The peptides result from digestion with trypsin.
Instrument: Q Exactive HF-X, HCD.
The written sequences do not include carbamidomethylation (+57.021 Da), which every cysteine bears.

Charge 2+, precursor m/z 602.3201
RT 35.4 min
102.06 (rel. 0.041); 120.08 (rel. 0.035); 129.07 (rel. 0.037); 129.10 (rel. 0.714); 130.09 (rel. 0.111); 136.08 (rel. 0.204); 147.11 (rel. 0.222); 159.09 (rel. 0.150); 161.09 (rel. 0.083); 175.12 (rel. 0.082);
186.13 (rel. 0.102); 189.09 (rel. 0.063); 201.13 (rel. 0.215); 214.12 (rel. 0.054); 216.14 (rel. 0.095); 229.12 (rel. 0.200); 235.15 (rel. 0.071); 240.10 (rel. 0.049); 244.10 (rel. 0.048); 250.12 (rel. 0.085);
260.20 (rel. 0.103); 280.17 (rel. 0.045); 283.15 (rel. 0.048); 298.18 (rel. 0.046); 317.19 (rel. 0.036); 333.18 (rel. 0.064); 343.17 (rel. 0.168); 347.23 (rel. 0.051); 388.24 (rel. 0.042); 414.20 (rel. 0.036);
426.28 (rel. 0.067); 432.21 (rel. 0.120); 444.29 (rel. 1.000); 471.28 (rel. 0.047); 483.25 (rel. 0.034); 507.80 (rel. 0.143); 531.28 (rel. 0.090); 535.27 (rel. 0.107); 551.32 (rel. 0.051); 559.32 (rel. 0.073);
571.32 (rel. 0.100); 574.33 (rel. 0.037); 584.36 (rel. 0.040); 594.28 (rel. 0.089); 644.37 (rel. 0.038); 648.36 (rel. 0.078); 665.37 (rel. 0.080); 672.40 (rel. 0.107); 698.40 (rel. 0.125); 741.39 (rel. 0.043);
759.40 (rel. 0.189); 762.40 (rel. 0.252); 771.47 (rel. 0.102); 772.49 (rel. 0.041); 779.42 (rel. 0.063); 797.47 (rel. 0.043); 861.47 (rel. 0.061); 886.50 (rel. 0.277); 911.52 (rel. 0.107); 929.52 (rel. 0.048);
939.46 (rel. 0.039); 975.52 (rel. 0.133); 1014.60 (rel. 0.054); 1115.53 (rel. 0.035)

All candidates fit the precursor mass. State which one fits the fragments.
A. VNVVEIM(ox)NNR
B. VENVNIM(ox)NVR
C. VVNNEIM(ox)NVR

The answer is B. The matched b and y ions number 2 for A, 9 for B and 4 for C.

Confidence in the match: firm, 99%
Assignments: 762.40 y6 | 201.13 a2 | 229.12 b2 | 343.17 b3 | 975.52 y8 | 698.40 y6-CH4SO | 535.27 y4 | 911.52 y8-CH4SO | 175.12 y1 | 648.36 y5 | 861.47 y7 | 471.28 y4-CH4SO | 797.47 y7-CH4SO | 388.24 y3 | 102.06 E immonium | 584.36 y5-CH4SO
Likely also present: TSKDVLDPSLK, 2+, precursor 601.84. Ions: 147.11 y1 | 189.09 b2 | 260.20 y2 | 317.19 b3 | 347.23 y3 | 432.21 b4 | 444.29 y4 | 531.28 b5 | 559.32 y5 | 644.37 b6 | 672.40 y6 | 759.40 b7 | 771.47 y7 | 886.50 y8 | 1014.60 y9